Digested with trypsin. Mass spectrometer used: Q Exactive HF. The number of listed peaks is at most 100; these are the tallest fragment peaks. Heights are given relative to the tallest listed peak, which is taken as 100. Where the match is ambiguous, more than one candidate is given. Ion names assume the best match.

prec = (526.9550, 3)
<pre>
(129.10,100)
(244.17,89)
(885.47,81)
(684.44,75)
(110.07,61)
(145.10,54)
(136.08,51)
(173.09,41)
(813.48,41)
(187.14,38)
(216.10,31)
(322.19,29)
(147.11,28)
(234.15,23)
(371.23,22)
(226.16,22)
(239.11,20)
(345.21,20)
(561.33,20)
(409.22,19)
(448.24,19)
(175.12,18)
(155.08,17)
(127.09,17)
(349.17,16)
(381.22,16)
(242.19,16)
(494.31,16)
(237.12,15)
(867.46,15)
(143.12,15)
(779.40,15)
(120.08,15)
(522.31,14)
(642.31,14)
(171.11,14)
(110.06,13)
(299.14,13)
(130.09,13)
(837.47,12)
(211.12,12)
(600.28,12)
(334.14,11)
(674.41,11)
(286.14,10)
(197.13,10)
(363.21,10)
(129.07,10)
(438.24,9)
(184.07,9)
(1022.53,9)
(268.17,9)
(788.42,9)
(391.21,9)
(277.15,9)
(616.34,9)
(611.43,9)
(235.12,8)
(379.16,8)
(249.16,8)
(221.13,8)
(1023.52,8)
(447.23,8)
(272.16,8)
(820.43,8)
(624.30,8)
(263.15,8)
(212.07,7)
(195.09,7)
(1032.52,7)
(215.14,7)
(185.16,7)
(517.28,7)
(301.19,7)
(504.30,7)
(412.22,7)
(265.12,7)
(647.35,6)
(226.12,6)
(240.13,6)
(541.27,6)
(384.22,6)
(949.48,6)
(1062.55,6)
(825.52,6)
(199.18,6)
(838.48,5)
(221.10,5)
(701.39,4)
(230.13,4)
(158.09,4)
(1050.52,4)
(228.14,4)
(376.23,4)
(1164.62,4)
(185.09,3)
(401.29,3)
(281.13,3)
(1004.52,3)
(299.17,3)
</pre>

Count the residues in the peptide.
The peptide has 15 residues.

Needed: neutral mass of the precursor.
With 1.00728 as the proton mass, (m/z − 1.00728) × 3 = 1577.843 Da.

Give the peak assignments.
147.11 y1, 244.17 y2, 345.21 y3, 701.39 y6, 788.42 y7, 885.47 y8, 1022.53 y9, 647.35 y12^2, 173.09 b2, 129.10 y1-H2O, 130.09 y1-NH3, 226.16 y2-H2O, 867.46 y8-H2O, 1004.52 y9-H2O, 155.08 b2-H2O, 268.17 b3-H2O, 145.10 a2, 272.16 int. TLG, 281.13 int. PSN-H2O, 299.14 int. PSN, 409.22 int. GLTH, 412.22 int. PSNI, 541.27 int. PSNIE, 642.31 int. PSNIET, 110.07 imm H

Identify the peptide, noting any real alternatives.
ATLGLTHPSNIETPK - 99%

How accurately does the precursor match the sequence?
Referenced to the computed m/z of 526.9544, the error is +1.2 ppm.